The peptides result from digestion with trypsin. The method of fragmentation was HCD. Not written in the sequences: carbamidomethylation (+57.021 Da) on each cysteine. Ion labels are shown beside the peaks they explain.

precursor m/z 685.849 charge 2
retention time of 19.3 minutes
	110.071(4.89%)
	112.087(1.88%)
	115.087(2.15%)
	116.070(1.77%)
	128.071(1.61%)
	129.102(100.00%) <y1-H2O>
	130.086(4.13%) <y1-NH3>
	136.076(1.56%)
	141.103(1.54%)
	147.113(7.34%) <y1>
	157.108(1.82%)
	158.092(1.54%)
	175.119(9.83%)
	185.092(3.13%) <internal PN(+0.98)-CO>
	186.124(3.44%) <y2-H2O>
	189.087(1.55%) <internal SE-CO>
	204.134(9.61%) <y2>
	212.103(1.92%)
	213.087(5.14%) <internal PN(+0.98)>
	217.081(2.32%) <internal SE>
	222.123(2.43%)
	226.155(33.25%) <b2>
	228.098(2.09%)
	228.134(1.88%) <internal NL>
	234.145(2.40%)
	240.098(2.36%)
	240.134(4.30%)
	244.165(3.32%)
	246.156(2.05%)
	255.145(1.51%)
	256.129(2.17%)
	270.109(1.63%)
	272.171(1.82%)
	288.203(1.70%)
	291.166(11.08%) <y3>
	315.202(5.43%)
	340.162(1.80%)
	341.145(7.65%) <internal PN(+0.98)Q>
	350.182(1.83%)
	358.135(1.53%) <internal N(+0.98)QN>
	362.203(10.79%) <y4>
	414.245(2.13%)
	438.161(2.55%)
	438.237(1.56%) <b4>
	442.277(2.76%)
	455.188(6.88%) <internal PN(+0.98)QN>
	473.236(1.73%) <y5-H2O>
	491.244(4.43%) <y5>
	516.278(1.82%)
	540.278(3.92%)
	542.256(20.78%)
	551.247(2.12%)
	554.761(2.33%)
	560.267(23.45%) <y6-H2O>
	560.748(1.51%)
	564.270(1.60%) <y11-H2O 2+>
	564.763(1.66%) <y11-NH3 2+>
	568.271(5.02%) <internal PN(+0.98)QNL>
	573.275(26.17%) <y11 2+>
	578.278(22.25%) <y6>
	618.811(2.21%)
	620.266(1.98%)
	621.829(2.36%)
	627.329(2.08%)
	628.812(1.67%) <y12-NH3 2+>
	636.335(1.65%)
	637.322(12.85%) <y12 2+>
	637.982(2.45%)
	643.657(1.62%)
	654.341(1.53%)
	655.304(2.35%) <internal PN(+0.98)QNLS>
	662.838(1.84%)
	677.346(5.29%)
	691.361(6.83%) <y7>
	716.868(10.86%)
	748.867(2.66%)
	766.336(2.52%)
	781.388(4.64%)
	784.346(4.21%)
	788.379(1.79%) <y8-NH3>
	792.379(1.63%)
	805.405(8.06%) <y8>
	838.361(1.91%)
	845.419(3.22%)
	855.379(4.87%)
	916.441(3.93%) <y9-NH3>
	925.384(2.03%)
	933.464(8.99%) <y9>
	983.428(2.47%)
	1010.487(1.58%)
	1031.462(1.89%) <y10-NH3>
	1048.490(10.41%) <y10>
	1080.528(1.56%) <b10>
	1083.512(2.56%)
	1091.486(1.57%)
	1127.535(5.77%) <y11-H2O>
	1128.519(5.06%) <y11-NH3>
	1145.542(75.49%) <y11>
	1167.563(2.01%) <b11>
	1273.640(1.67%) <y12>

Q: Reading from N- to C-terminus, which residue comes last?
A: Lysine (K)

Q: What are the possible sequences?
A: PKPN(+0.98)QNLSEASGK
Confidence in the match: high